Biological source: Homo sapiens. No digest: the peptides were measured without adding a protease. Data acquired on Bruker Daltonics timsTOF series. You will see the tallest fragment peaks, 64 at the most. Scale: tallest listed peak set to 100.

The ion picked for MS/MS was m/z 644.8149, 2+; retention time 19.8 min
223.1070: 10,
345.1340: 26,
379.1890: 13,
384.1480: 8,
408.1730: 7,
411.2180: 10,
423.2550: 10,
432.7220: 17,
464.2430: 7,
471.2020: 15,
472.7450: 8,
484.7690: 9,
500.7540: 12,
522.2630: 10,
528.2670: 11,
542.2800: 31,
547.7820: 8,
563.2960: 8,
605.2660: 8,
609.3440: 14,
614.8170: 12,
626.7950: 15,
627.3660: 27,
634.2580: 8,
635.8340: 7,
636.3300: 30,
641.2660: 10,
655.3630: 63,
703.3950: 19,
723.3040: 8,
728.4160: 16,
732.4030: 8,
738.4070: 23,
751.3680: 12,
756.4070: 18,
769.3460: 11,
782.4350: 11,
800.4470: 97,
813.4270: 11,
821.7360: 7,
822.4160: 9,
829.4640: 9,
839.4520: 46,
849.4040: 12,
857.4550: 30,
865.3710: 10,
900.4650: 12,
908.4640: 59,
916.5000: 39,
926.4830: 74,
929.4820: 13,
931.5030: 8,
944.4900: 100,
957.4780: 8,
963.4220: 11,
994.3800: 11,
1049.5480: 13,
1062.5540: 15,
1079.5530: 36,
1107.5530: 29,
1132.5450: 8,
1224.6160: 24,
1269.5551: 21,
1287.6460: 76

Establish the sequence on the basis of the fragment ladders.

For precursor m/z 644.8149 and charge 2+: neutral mass 1287.615 Da.

The b series is read from the N-terminus and starts from a proton (1.007):
b? 542.2800: +541.2727 = a gap that this step does not resolve
b? 655.3630: +113.0830 = L/I
b? 756.4070: +101.0440 = T
b? 857.4550: +101.0480 = T
b? 944.4900: +87.0350 = S
b? 1107.5530: +163.0630 = Y
MH+ minus water minus the last b ion: 163.06 = Y

So far the sequence reads <541.2727>LTTSYY, with masses in place of the unread parts. Mass does not tell L from I, so L stands for either.

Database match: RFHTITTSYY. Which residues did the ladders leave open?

- RFHT: calculated 541.276, observed 541.2727
The whole peptide comes to 1287.625 Da, against 1287.615 measured.

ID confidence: 99%
Fragment ions: {"345.1340": "y2", "634.2580": "y5", "542.2800": "b4", "655.3630": "b5", "756.4070": "b6", "857.4550": "b7", "944.4900": "b8", "472.7450": "b8²⁺", "1107.5530": "b9", "738.4070": "b6-H2O", "839.4520": "b7-H2O", "926.4830": "b8-H2O", "464.2430": "b8-NH3²⁺", "627.3660": "a5", "728.4160": "a6", "829.4640": "a7", "916.5000": "a8", "1079.5530": "a9"}